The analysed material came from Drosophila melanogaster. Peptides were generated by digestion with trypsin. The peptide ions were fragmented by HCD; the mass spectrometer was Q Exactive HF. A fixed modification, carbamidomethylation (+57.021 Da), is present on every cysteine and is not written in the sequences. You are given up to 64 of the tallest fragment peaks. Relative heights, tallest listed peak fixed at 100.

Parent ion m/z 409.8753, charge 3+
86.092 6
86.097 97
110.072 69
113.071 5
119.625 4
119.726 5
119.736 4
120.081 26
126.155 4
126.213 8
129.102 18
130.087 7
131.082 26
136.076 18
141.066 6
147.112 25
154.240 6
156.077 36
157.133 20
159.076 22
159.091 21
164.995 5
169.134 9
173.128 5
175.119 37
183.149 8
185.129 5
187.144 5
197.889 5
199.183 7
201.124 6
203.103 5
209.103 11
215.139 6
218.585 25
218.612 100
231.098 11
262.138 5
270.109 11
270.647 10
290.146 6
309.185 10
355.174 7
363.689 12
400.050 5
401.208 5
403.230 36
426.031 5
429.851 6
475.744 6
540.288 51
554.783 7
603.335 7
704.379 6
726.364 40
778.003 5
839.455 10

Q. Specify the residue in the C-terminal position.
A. R (arginine).

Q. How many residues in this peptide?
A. The peptide has 10 residues.

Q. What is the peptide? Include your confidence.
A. TGTELWHIDR
Assignment confidence: 0.99

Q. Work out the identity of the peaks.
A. 86.097 immonium L/I; 110.072 immonium H; 131.082 a2; 141.066 b2-H2O; 159.076 b2; 159.091 immonium W; 175.119 y1; 203.103 int TE-CO; 231.098 int TE; 262.138 y4-NH3++; 270.647 y4++; 290.146 y2; 355.174 y5-NH3++; 363.689 y5++; 403.230 y3; 475.744 y7-H2O++; 540.288 y4; 554.783 y9-H2O++; 726.364 y5; 839.455 y6

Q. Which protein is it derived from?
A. Presequence protease, mitochondrial (CG3107, Q9V9E3), residues 96 to 105.